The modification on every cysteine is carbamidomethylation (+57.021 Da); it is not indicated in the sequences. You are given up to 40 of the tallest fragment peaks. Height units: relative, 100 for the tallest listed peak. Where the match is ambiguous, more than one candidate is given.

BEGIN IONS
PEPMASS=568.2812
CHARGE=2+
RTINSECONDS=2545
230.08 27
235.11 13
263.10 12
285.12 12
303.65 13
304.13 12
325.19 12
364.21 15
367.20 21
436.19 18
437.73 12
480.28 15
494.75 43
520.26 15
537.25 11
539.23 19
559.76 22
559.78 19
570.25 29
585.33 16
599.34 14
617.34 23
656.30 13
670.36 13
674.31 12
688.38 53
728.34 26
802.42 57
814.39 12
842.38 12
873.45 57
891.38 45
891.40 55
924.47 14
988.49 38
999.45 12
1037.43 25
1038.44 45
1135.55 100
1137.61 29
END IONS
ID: FDANAHLGYK
How sure: firm
Modifications: none
Elemental formula: C52H74N14O15
Calculated monoisotopic mass: 1134.5458 Da
Bonds covered: 7 of 9
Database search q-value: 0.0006
Observed mass: 1134.548 Da
Peptide ends: one end was not made by the enzyme
Residues whose order the peaks leave open: G8-K10
Labelled peaks: 235.11 a2, 263.10 b2, 367.20 y3, 480.28 y4, 494.75 y9++, 617.34 y5, 688.38 y6, 802.42 y7, 873.45 y8, 988.49 y9, 1135.55 p

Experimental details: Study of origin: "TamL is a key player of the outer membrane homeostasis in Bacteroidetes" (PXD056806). This one is from Flavobacterium johnsoniae. Conditions of this sample: medium: CYE medium. The peptides come from proteins digested with trypsin. Instrument: timsTOF Pro.